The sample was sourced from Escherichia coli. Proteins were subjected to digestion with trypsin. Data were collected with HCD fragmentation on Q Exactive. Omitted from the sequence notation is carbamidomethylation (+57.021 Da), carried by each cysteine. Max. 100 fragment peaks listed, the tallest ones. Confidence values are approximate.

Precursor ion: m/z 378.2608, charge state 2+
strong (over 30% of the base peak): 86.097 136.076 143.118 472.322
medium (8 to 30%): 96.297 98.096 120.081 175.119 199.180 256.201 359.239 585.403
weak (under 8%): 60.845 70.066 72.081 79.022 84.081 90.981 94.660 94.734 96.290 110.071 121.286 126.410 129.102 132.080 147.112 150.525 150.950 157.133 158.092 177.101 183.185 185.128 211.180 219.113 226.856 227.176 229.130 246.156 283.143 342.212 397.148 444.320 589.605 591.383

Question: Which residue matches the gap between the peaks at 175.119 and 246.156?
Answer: Here the gap is 71.037, a match for alanine (A) with its residue mass of 71.037.

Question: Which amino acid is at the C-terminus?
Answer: Arginine, R.

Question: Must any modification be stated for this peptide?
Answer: The answer is no.

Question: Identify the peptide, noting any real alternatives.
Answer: ILGLLAR
ID confidence: 0.95
Close rivals: none

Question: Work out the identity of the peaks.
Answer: imm. L/I (86.097), y1-NH3 (158.092), y1 (175.119), a2 (199.180), b2 (227.176), y2-NH3 (229.130), y2 (246.156), a3 (256.201), y3-NH3 (342.212), y3 (359.239), y4 (472.322)

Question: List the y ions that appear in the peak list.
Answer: y1, y2, y3 and y4.